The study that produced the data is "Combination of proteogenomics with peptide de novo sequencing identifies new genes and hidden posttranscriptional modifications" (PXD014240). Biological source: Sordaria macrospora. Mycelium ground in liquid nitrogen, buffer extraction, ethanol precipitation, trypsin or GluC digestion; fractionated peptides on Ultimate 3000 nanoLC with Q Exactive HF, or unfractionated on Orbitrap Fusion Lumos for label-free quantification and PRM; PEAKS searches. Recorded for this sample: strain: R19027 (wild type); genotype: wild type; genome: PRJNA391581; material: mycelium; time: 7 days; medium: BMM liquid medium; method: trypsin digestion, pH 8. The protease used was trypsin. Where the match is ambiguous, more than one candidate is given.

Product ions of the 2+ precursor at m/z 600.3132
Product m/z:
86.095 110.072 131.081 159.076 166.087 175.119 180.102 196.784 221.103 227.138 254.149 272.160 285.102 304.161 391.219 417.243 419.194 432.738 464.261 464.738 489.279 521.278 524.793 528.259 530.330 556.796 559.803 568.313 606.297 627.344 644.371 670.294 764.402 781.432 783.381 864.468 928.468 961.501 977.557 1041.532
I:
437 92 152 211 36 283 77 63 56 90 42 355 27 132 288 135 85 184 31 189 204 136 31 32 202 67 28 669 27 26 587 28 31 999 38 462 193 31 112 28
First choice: SALM[+15.9949]HNLIER
Estimated confidence: secure
Competing matches: none
Molecular formula: C50H86N16O16S; Calculated monoisotopic mass: 1198.6128 Da; Mass error: -0.8 ppm; Intensity explained: 93%; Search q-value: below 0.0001; Protein match: Uncharacterized protein (SMACR_07351, A0A8S8ZNR5); Residues: 483-492; Taxon: Sordaria macrospora; Order not fixed by the main ion series: none
Fragment annotation:
* 86.095 = imm(L/I)
* 110.072 = imm(H)
* 131.081 = a2
* 159.076 = b2
* 175.119 = y1
* 254.149 = b3-H2O
* 272.160 = b3
* 285.102 = internal M[+15.9949]H
* 304.161 = y2
* 391.219 = y6(2+)
* 417.243 = y3
* 419.194 = b4
* 432.738 = y7-CH4SO(2+)
* 464.738 = y7(2+)
* 489.279 = y8-CH4SO(2+)
* 521.278 = y8(2+)
* 530.330 = y4
* 556.796 = y9(2+)
* 568.313 = precursor-CH4SO(2+)
* 606.297 = b6-CH4SO
* 627.344 = y5-NH3
* 644.371 = y5
* 670.294 = b6
* 764.402 = y6-NH3
* 781.432 = y6
* 783.381 = b7
* 864.468 = y7-CH4SO
* 928.468 = y7
* 961.501 = b9-CH4SO
* 977.557 = y8-CH4SO